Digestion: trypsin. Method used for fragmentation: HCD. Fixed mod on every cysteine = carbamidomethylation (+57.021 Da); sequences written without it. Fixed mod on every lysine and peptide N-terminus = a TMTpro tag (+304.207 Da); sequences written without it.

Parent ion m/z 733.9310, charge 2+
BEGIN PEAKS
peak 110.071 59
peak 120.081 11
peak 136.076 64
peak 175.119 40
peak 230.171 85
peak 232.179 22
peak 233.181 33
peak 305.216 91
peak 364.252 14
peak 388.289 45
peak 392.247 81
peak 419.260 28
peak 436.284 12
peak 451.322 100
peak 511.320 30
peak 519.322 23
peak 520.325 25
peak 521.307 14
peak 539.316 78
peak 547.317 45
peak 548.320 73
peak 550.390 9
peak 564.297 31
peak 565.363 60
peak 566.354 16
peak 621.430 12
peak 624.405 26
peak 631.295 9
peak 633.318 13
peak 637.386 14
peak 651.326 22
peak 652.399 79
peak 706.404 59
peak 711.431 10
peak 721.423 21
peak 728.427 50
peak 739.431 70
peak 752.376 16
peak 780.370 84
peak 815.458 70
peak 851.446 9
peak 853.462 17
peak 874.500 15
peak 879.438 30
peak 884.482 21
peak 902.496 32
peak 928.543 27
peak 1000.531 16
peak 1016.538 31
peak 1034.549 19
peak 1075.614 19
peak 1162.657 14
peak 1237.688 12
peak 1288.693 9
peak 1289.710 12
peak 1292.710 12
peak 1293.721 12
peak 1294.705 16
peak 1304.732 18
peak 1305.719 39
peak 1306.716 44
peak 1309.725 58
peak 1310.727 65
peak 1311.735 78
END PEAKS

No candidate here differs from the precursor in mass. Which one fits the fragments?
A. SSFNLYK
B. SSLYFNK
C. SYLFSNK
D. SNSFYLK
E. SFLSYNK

Option E. For the b and y ions, the match counts are 5 for A, 6 for B, 8 for C, 4 for D and 12 for E.

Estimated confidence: 0.99
Labelled peaks:
451.32	y1
305.22	whole tag
392.25	b1
652.40	b3
539.32	b2
739.43	b4
815.46	y4
136.08	Imm-Y
565.36	y2
728.43	y3
902.50	b5
1016.54	b6
511.32	a2
928.54	y5
624.41	a3
721.42	b4-18
884.48	b5-18
1075.61	y6
874.50	a5
521.31	b2-18
364.25	a1
120.08	Imm-F